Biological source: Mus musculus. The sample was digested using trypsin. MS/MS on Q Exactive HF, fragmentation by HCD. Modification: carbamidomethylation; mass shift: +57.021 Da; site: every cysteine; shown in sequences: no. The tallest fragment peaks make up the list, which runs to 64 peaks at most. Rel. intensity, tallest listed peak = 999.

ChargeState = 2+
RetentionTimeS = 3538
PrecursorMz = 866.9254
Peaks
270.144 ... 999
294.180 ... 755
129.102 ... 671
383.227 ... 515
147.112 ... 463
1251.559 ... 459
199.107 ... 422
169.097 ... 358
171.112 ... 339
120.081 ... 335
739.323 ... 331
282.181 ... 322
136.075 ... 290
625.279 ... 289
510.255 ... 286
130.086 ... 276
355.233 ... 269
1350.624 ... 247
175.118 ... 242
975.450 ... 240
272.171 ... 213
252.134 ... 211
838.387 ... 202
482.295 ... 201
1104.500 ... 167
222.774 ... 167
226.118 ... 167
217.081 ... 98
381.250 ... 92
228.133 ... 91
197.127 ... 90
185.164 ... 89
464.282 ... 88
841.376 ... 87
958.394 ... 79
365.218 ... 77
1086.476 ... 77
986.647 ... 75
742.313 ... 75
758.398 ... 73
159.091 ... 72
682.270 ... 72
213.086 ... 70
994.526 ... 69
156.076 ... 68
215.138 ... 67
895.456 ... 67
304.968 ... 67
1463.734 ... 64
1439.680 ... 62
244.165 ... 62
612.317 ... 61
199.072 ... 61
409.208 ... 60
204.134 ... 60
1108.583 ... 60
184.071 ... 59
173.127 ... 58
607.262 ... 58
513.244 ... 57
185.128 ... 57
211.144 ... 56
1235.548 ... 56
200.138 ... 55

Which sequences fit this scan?
TPALVFEHVNN(deam)TDFK
Estimated confidence: very strong

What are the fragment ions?
147.112 -> y(1) +K, 294.180 -> y(2) +F, 409.208 -> y(3) +D, 510.255 -> y(4) +T, 625.279 -> y(5) +N(deam), 739.323 -> y(6) +N, 838.387 -> y(7) +V, 975.450 -> y(8) +H, 1104.500 -> y(9) +E, 1251.559 -> y(10) +F, 1350.624 -> y(11) +V, 199.107 -> b(2) +TP, 270.144 -> b(3) +A, 383.227 -> b(4) +L, 482.295 -> b(5) +V, 758.398 -> b(7) +FE, 895.456 -> b(8) +H, 994.526 -> b(9) +V, 1108.583 -> b(10) +N, 1439.680 -> b(13) +N(deam)TD, 129.102 -> y(1)-H2O, 130.086 -> y(1)-NH3, 607.262 -> y(5)-H2O, 1086.476 -> y(9)-H2O, 252.134 -> b(3)-H2O, 365.218 -> b(4)-H2O, 464.282 -> b(5)-H2O, 171.112 -> a(2), 355.233 -> a(4), 169.097 -> int PA, 185.128 -> int AL, 199.072 -> int N(deam)T-H2O, 217.081 -> int N(deam)T, 282.181 -> int PAL, 381.250 -> int PALV, 513.244 -> int VFEH, 120.081 -> immonium F